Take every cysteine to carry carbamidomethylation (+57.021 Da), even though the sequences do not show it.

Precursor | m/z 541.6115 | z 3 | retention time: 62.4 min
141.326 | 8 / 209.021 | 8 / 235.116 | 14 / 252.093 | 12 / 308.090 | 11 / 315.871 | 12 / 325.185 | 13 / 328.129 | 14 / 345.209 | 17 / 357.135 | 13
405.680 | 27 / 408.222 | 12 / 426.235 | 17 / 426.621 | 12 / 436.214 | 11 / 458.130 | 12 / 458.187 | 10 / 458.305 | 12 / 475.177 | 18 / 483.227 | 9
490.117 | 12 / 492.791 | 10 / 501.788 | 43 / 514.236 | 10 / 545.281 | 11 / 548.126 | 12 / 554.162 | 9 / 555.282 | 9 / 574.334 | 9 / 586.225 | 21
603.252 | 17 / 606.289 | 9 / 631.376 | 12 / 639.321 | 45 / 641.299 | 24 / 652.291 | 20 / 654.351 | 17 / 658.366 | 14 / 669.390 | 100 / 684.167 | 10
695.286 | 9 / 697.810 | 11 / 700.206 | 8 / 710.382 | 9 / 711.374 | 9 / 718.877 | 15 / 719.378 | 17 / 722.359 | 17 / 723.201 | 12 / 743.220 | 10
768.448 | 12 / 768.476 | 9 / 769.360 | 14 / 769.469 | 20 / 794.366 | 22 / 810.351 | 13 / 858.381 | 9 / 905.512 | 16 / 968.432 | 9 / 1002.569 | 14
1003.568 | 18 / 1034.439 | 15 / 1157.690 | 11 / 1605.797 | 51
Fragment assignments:
345.209  y3 +TPK
458.305  y4 +I
669.390  y6 +PN
768.448  y7 +V
905.512  y8 +H
1002.569  y9 +P
501.788  y9²⁺
654.351  y12²⁺ +GTF
718.877  y13²⁺ +E
492.791  y9-H2O²⁺
603.252  b5-H2O
325.185  internal-PNI
426.235  internal-PNIT
545.281  internal-PHVPN
658.366  internal-PHVPNI
719.378  y13²⁺ 13C
Top candidate: WEGTFPHVPNITPK
Estimated confidence: secure
Bonds covered: 8 of 13; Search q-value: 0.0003; Observed mass: 1621.813 Da; Order not shown by the fragments: G3-F5, P9-N10, T12-K14

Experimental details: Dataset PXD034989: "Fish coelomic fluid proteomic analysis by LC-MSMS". The protease used was trypsin. The data come from timsTOF Pro.